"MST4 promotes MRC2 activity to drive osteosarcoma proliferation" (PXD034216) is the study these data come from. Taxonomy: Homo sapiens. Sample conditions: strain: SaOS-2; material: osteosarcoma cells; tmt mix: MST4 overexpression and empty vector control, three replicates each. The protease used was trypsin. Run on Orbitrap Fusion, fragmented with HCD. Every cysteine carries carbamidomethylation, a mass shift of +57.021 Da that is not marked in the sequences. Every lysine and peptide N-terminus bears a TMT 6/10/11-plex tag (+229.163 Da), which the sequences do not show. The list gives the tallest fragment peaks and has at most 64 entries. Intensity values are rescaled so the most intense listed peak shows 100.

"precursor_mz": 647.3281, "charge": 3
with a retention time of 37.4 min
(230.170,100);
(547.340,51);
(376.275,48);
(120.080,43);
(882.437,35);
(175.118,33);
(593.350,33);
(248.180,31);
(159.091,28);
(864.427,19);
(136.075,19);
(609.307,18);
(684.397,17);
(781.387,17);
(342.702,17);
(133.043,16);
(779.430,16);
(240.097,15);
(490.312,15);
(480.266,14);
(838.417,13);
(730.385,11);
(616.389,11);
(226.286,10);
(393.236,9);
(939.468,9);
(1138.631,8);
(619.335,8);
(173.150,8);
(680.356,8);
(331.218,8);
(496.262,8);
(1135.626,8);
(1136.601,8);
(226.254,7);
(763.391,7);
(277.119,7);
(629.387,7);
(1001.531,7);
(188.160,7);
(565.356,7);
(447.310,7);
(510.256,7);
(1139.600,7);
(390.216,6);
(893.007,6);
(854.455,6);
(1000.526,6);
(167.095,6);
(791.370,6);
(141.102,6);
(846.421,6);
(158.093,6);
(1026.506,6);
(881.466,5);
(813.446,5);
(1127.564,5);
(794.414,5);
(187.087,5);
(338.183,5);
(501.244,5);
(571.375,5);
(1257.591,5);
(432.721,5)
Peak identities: 230.170 is whole tag; 547.340 is y3; 376.275 is y1; 593.350 is b3; 159.091 is imm. W; 136.075 is imm. Y; 684.397 is y4; 342.702 is y4(2+); 133.043 is imm. C(cam); 779.430 is b4; 490.312 is y2; 480.266 is b2; 393.236 is b1; 939.468 is b5; 1001.531 is y7; 565.356 is a3; 1026.506 is b6; 813.446 is y5
Assignment: YSIWCSTEHGNK
Confidence in the match: 99%
Modified residues: only the fixed ones | Chemical formula: C80[13C]8H132N20[15N]2O25S | Calculated mass: 1938.9664 Da | Precursor mass error: -2.0 ppm | Intensity explained: 47% | Precursor neutral mass: 1938.962 Da